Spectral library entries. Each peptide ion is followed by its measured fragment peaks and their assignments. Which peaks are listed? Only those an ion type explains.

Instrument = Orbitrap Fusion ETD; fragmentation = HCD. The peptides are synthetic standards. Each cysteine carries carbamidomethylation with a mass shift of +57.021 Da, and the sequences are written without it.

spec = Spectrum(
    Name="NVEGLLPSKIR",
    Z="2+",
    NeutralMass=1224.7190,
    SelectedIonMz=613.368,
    ions=[(102.05,3,"immonium E"),(175.12,16,"y1"),(183.15,8,"LP-CO internal"),(186.12,86,"a2"),(199.18,7,"LL-CO internal"),(201.12,6,"VE-CO internal"),(211.14,6,"LP internal"),(214.12,45,"b2"),(227.18,6,"LL internal"),(229.12,3,"VE internal"),(300.15,7,"EGL internal"),(343.16,16,"b3"),(400.18,16,"b4"),(485.27,10,"a5"),(496.24,7,"b5-NH3"),(497.80,6,"y9-H2O^2"),(506.81,25,"y9^2"),(513.27,16,"b5"),(556.34,8,"y10^2"),(598.35,3,"a6"),(600.38,100,"y5"),(604.36,5,"prec-H2O^2"),(604.85,13,"prec-NH3^2"),(609.32,3,"b6-NH3"),(626.35,5,"b6"),(713.47,41,"y6"),(826.54,15,"y7"),(883.57,61,"y8"),(994.60,6,"y9-H2O"),(1012.61,91,"y9")]
)
Reliability: firm, 99%

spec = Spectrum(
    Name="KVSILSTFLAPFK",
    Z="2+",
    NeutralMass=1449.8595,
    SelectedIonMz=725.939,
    ions=[(101.11,3,"a1"),(120.08,13,"immonium F"),(129.10,100,"y1-H2O"),(130.09,4,"y1-NH3"),(147.11,19,"y1"),(173.13,3,"SI-CO internal"),(185.13,3,"LA internal"),(201.12,4,"SI internal"),(211.14,12,"b2-NH3"),(217.13,5,"PF-CO internal"),(228.17,13,"b2"),(245.13,4,"PF internal"),(294.18,5,"y2"),(391.23,48,"y3"),(400.29,4,"a4"),(428.29,3,"b4"),(462.27,12,"y4"),(513.38,4,"a5"),(541.37,5,"b5"),(717.41,5,"prec-NH3^2"),(722.41,3,"y6"),(823.47,4,"y7"),(910.51,31,"y8"),(1023.58,25,"y9"),(1060.63,13,"b10"),(1136.68,10,"y10"),(1223.70,54,"y11"),(1322.77,19,"y12")]
)
Reliability: firm, 99%

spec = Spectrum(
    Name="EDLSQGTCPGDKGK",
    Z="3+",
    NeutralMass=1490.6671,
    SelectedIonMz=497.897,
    ions=[(101.07,5,"immonium Q"),(102.05,5,"a1"),(129.10,9,"y1-H2O"),(133.04,20,"immonium C(cam)"),(173.13,6,"LS-CO internal"),(198.09,4,"SQ-H2O internal"),(201.12,9,"LS internal"),(204.13,8,"y2"),(216.10,18,"SQ internal"),(217.08,8,"a2"),(227.07,15,"b2-H2O"),(245.08,21,"b2"),(269.12,4,"QGT-H2O internal"),(270.11,5,"PGD internal"),(287.13,4,"QGT internal"),(301.10,11,"GTC-H2O internal"),(301.17,14,"y6^2"),(319.11,4,"GTC internal"),(332.23,20,"y3"),(340.15,16,"b3-H2O"),(372.18,5,"y7-H2O^2"),(372.68,5,"y7-NH3^2"),(381.18,22,"y7^2"),(398.20,11,"PGDK internal"),(427.18,16,"b4-H2O"),(430.14,3,"CPGD internal"),(431.71,3,"y8^2"),(447.25,4,"y4"),(451.21,11,"y9-H2O^2"),(460.22,50,"y9^2"),(504.27,9,"y5"),(515.24,18,"y10-H2O^2"),(515.74,51,"y10-NH3^2"),(524.25,15,"y10^2"),(558.76,8,"y11-H2O^2"),(559.26,7,"y11-NH3^2"),(567.76,59,"y11^2"),(583.32,9,"y6-H2O"),(601.33,100,"y6"),(624.31,15,"y12^2"),(681.82,4,"y13^2"),(761.36,18,"y7"),(862.41,5,"y8"),(901.41,4,"y9-H2O"),(919.43,27,"y9")]
)
Reliability: firm, 99%

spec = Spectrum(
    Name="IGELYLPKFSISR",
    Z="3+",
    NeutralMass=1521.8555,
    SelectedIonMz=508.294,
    ions=[(102.05,4,"immonium E"),(120.08,14,"immonium F"),(136.08,11,"immonium Y"),(143.12,5,"a2"),(171.11,13,"b2"),(175.12,5,"y1"),(183.15,7,"LP-CO internal"),(187.07,6,"GE internal"),(201.12,3,"SI internal"),(211.14,6,"LP internal"),(215.14,4,"EL-CO internal"),(226.15,7,"PK internal"),(243.13,4,"EL internal"),(249.16,10,"LY-CO internal"),(272.16,2,"a3"),(277.15,10,"LY internal"),(300.16,24,"b3"),(369.22,4,"y6^2"),(388.19,1,"ELY-H2O internal"),(406.20,4,"ELY internal"),(413.24,3,"b4"),(417.74,27,"y7^2"),(435.22,5,"FSIS internal"),(462.27,5,"y4"),(463.22,12,"GELY internal"),(474.29,10,"y8^2"),(502.62,1,"prec-NH3^3"),(548.31,5,"a5"),(555.82,11,"y9^2"),(576.30,5,"b5"),(609.34,13,"y5"),(612.36,16,"y10^2"),(667.88,5,"y11-H2O^2"),(668.38,5,"y11-H2O^2 M+1"),(676.88,14,"y11^2"),(696.39,4,"y12-H2O^2"),(705.39,100,"y12^2"),(737.43,5,"y6"),(817.46,1,"y7-NH3"),(834.48,80,"y7"),(947.56,13,"y8")]
)
Reliability: firm, 99%

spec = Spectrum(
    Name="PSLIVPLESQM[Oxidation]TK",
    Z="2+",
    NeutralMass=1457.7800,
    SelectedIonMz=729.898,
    ions=[(157.10,3,"a2"),(167.08,6,"b2-H2O"),(185.09,12,"b2"),(199.18,2,"LI-CO internal"),(227.18,4,"LI internal"),(280.17,22,"b3-H2O"),(298.18,44,"b3"),(314.21,4,"SLI internal"),(326.24,2,"LIV internal"),(383.26,26,"a4"),(393.25,3,"b4-H2O"),(395.19,3,"y3"),(411.26,47,"b4"),(475.23,3,"y8^2"),(482.33,9,"a5"),(492.32,5,"b5-H2O"),(510.33,20,"b5"),(546.29,2,"y5-CH4SO"),(610.29,6,"y5"),(739.33,4,"y6"),(852.41,2,"y7"),(885.47,35,"y8-CH4SO"),(931.45,3,"y8-H2O"),(949.47,100,"y8"),(984.54,9,"y9-CH4SO"),(1048.53,25,"y9"),(1097.62,4,"y10-CH4SO"),(1161.62,8,"y10"),(1274.69,2,"y11"),(1361.74,2,"y12")]
)
Reliability: firm, 99%

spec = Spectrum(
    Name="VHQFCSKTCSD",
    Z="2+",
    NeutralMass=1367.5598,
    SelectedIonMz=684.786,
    ions=[(110.07,9,"immonium H"),(209.14,12,"a2"),(237.13,100,"b2"),(262.09,4,"TC internal"),(266.12,8,"HQ internal"),(365.19,30,"b3"),(381.11,8,"y3"),(512.26,4,"b4"),(574.76,3,"b9^2"),(610.25,4,"y5"),(626.25,3,"y10-H2O^2"),(635.25,59,"y10^2"),(672.29,4,"b5"),(675.78,6,"prec-H2O^2"),(676.28,21,"prec-NH3^2"),(697.28,14,"y6"),(759.33,4,"b6"),(857.32,17,"y7"),(887.42,3,"b7"),(1004.38,31,"y8"),(1114.43,10,"y9-H2O"),(1115.42,27,"y9-NH3"),(1132.43,30,"y9")]
)
Reliability: firm, 99%